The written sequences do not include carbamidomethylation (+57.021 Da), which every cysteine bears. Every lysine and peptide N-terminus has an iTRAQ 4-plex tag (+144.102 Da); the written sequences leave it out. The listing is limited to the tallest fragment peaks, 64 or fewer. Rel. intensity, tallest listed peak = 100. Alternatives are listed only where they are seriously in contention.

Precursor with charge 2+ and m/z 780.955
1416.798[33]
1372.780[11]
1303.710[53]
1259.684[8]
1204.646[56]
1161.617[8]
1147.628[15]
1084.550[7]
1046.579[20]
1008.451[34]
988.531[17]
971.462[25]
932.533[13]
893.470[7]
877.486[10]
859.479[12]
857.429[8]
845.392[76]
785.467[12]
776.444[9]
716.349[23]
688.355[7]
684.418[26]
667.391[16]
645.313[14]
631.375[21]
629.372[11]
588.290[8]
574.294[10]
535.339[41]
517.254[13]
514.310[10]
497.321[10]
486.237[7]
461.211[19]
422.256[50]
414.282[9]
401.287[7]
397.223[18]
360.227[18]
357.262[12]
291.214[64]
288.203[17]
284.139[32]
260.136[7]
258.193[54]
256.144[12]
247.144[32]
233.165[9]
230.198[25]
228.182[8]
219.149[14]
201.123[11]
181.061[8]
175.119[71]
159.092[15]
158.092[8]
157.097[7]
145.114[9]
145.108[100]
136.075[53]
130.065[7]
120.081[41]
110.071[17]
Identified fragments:
120.081  F immonium
145.108  tag ion
158.092  y1-NH3
159.092  W immonium
175.119  y1
230.198  a1
258.193  b1
288.203  y2
357.262  b2
397.223  int PWI
401.287  y3
414.282  b3
497.321  b4-H2O
629.372  b5
667.391  y5-NH3
684.418  y5
776.444  b6
785.467  y6
859.479  b7-H2O
877.486  b7
932.533  y7
1046.579  y8
1147.628  y9
1204.646  y10
1303.710  y11
ID: IVGTNFTPWILR, confident
Mods: only the fixed ones | Elemental formula: C72[13C]3H117N18[15N]O17 | Theoretical neutral mass: 1559.8946 Da | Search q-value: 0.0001 | Source protein: Regulator of G-protein signaling 22 (Rgs22, G3UYX5) | Observed mass: 1559.895 Da | Order not fixed by the main ion series: P8-W9

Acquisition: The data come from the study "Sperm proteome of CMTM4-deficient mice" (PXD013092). Source organism: Mus musculus. Conditions of this sample: material: sperm; itraq mix: Cmtm4 knockout and wild type. Cleaved with trypsin. Measurements were performed with Q Exactive as the instrument.